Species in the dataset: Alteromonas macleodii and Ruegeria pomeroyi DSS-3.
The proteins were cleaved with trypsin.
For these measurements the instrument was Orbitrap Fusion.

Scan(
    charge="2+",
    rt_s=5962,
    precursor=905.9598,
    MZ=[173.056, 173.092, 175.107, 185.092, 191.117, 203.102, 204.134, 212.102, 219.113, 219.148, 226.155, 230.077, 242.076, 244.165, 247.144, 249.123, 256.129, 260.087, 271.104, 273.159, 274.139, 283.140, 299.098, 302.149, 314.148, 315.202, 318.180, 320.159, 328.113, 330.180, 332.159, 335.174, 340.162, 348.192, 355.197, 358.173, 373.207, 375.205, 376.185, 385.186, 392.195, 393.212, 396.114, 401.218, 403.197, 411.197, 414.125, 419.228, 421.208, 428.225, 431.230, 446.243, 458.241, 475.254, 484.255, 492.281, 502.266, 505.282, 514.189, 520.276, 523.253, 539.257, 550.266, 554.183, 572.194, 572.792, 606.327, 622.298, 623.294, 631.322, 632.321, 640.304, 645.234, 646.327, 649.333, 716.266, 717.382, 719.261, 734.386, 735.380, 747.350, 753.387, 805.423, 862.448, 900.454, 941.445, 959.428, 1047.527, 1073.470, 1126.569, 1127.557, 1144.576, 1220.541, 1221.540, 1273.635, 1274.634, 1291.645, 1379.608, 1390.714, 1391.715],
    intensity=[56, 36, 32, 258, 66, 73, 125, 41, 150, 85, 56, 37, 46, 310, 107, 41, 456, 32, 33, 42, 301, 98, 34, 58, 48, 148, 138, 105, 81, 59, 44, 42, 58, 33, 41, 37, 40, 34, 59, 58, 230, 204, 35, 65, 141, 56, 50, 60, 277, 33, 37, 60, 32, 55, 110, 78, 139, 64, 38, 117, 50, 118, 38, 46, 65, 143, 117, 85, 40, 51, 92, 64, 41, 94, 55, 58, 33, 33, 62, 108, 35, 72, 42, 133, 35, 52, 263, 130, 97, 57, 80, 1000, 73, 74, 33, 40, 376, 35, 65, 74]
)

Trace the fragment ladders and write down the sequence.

Precursor: m/z 905.9598; charge: 2+; neutral mass: 1809.905 Da.

y ions, from the C-terminus, starting at water plus a proton (19.018):
y2 204.134: +185.116 = a gap that fits G + K (order open)
y3 335.174: +131.040 = M
y4 392.195: +57.021 = G
y5 505.282: +113.087 = L/I
y6 606.327: +101.045 = T
y7 734.386: +128.059 = Q
y8 805.423: +71.037 = A
y9 862.448: +57.025 = G
y11 1047.527: +185.079 = a gap that fits A + N, or G + Q (order open)
y12 1144.576: +97.049 = P
y13 1291.645: +147.069 = F
y14 1390.714: +99.069 = V
Subtracting the last y ion from MH+: 420.20 = an unassigned stretch

b fragments, read from the N-terminus, starting with one proton (1.007):
b2 203.102: +202.095 = a gap that fits A + M, or T + T (order open)
b3 274.139: +71.037 = A
b4 421.208: +147.069 = F
b5 520.276: +99.068 = V

So far the sequence reads [202.095 Da]AFVFP[185.079 Da]GAQTLGM[185.116 Da], with masses in place of the unread parts. I and L are not distinguished.

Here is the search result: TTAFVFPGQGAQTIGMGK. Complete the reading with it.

Gap 202.095 -> TT (202.095)
Gap 185.079 -> GQ (185.080)
Gap 185.116 -> GK (185.116)
The whole peptide comes to 1809.908 Da, against 1809.905 measured.

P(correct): 99%
Identified fragments: int. TA 173.09 | a2 175.11 | b2-H2O 185.09 | int. AF-CO 191.12 | b2 203.10 | y2 204.13 | int. AF 219.11 | int. FV-CO 219.15 | int. FV 247.14 | b3-H2O 256.13 | b3 274.14 | int. PGQ 283.14 | int. FPG 302.15 | int. GQGA 314.15 | int. AFV 318.18 | int. TAF 320.16 | y3 335.17 | int. PGQG 340.16 | int. GAQT 358.17 | int. QGAQ 385.19 | y4 392.20 | a4 393.21 | int. VFPG 401.22 | b4-H2O 403.20 | int. PGQGA 411.20 | int. TAFV 419.23 | b4 421.21 | a5 492.28 | b5-H2O 502.27 | y5 505.28 | b5 520.28 | int. PGQGAQ 539.26 | y12²⁺ 572.79 | y6 606.33 | y13²⁺ 646.33 | b6-H2O 649.33 | y7 734.39 | y8 805.42 | y9 862.45 | y11 1047.53 | y12-H2O 1126.57 | y12-NH3 1127.56 | y12 1144.58 | y13-H2O 1273.64 | y13-H2O iso1 1274.63 | y13 1291.65 | y14 1390.71 | y14 iso1 1391.72
Likely interfering peptide: GDGSDGTFNPDDWMAPK/2 at m/z 905.37, with b2 173.06 | b3 230.08 | y2 244.17 | y3 315.20 | y4 446.24 | y5 632.32 | y6 747.35 | y8 959.43 | y9 1073.47 | y10 1220.54